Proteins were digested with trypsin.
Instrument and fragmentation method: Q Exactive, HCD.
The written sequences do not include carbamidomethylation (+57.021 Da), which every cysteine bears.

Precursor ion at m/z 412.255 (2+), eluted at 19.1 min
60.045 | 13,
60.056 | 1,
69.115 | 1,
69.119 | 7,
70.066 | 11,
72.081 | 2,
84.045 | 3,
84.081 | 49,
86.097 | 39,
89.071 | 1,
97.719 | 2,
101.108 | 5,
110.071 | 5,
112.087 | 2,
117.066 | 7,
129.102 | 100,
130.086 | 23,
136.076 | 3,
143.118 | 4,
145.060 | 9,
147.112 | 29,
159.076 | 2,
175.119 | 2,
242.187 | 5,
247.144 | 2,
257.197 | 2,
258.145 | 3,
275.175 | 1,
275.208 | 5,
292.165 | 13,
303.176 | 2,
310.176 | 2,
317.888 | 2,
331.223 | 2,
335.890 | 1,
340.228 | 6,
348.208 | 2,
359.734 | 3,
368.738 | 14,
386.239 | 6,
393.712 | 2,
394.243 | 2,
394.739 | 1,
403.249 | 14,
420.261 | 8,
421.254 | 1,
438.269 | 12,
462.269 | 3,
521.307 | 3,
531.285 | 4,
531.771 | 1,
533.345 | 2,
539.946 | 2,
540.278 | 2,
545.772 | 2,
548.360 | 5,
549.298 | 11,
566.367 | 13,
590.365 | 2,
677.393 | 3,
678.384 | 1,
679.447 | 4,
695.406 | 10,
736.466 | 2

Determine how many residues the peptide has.
The peptide has 7 residues.

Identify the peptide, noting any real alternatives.
SGLKYKK
Match probability: 99%

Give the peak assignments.
129.102: y1-H2O
84.081: imm(K-NH3)
86.097: imm(L/I)
147.112: y1
130.086: y1-NH3
368.738: y6++
403.249: precursor-H2O++
566.367: y4
60.045: a1
292.165: int. KY
438.269: y3
549.298: b5
145.060: b2
420.261: y3-H2O
117.066: a2
340.228: y5++
386.239: b4
242.187: int. LK
275.208: y2
101.108: imm(K)
531.285: b5-H2O
679.447: y5
677.393: b6
521.307: a5
258.145: b3
462.269: int. GLKY
136.076: imm(Y)
736.466: y6
257.197: y2-H2O
533.345: int. LKYK
275.175: y4-NH3++